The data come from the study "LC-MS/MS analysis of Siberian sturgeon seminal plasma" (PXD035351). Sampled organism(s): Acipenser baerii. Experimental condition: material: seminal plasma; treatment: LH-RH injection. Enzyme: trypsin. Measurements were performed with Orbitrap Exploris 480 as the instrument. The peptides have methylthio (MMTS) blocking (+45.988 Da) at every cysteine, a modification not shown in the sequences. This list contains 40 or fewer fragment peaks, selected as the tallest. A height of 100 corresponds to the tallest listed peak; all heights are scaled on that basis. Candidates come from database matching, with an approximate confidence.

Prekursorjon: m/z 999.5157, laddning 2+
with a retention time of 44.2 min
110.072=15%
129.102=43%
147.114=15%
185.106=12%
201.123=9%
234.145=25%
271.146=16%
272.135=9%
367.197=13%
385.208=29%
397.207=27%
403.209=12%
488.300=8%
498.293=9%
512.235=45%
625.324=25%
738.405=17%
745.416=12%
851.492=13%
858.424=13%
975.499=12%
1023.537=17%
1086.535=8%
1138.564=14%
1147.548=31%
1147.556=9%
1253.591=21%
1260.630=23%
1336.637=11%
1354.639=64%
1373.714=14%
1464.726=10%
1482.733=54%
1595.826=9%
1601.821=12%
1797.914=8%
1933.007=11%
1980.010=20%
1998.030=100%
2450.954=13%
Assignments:
  129.102 y1-H2O
  147.114 y1
  201.123 b2
  234.145 y2
  385.208 b4-H2O
  397.207 y3
  498.293 b5-H2O
  512.235 y4
  625.324 y5
  738.405 y6
  851.492 y7
  975.499 b9
  1023.537 y9
  1138.564 y10
  1147.548 b11
  1253.591 y11
  1260.630 b12
  1336.637 y12-H2O
  1354.639 y12
  1373.714 b13
  1464.726 y13-H2O
  1482.733 y13
  1595.826 y14
  1601.821 b15
  1797.914 y16
  1998.030 parent
Hits: {"LSTTLKTDDGDILIDYSK": 0.99}
Mods: none; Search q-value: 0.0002; Stretches of unproven order: L1-S2, G10-D11